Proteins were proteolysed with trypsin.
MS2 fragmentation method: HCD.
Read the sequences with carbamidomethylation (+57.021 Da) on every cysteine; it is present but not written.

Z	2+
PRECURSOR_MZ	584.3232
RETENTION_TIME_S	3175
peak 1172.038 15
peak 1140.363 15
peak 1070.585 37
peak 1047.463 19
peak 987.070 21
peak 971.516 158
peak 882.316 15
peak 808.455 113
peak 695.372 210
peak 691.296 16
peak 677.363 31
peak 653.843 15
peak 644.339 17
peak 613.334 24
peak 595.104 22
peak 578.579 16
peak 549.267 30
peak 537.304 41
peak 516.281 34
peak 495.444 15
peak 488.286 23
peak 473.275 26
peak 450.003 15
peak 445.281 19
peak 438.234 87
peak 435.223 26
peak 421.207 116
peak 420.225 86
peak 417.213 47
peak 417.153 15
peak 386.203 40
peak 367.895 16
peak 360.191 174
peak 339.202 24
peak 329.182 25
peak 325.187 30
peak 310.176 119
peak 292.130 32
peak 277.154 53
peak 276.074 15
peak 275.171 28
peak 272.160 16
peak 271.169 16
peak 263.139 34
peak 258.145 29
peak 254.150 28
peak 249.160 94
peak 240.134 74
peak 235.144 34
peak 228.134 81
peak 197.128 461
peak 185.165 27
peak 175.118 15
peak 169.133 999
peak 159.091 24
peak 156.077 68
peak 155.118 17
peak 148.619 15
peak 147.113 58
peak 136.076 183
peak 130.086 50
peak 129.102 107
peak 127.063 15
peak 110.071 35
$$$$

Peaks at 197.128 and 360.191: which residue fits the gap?
The spacing of 163.063 matches tyrosine (Y), whose residue mass is 163.063.

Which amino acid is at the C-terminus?
Lysine, K.

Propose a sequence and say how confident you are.
PVYIGTVQYK
Est. probability: 0.99

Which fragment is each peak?
y1 = 147.113 | y2 = 310.176 | y3 = 438.234 | y4 = 537.304 | y6 = 695.372 | y7 = 808.455 | y8 = 971.516 | y9 = 1070.585 | b2 = 197.128 | b3 = 360.191 | b4 = 473.275 | y1-18 = 129.102 | y1-17 = 130.086 | y3-18 = 420.225 | y3-17 = 421.207 | y6-18 = 677.363 | b6-18 = 613.334 | a2 = 169.133 | a4 = 445.281 | internal VQ = 228.134 | internal VY-28 = 235.144 | internal GTV-18 = 240.134 | internal YI-28 = 249.160 | internal IGT-18 = 254.150 | internal GTV = 258.145 | internal VY = 263.139 | internal IGT = 272.160 | internal YI = 277.154 | internal QY = 292.130 | internal TVQ = 329.182 | internal GTVQ = 386.203 | internal YIGT = 435.223 | imm. Y = 136.076

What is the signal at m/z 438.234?
The ion y3 gives the peak at m/z 438.234; it corresponds to the last 3 residues (QYK), charge 1+.